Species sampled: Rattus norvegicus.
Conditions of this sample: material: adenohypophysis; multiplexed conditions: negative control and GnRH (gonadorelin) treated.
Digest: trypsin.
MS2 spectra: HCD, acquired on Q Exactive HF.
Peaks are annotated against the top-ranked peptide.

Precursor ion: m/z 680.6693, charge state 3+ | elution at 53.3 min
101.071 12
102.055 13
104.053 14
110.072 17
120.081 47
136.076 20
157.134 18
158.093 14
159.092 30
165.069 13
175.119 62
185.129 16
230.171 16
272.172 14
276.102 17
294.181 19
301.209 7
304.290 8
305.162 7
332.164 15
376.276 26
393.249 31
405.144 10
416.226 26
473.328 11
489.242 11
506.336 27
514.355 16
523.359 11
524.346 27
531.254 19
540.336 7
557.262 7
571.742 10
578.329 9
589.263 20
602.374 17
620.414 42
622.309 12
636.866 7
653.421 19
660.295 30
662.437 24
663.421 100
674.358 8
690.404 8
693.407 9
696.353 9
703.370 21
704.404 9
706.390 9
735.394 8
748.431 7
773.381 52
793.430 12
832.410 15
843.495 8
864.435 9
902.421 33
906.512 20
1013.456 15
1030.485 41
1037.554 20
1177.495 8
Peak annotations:
imm(Q)	101.071
imm(E)	102.055
y1-NH3	158.093
imm(W)	159.092
y1	175.119
cleaved tag	230.171
b1	301.209
y4	489.242
b4	622.309
y6	703.370
b5	735.394
y7	832.410
b6	864.435
Possible sequences:
1. [+229.1629]-ALGC[+47.9847]LEASWETIEQGR, probable, 85%
Modifications: a TMT 6/10/11-plex tag on the N-terminus and trioxidation on C4
Molecular formula: C83[13C]4H139N22[15N]O31S
Calculated mass: 2038.9833 Da
Mass error: +1.4 ppm
Stretches of unproven order: L2-C4, A7-W9, T11-I12, E13-G15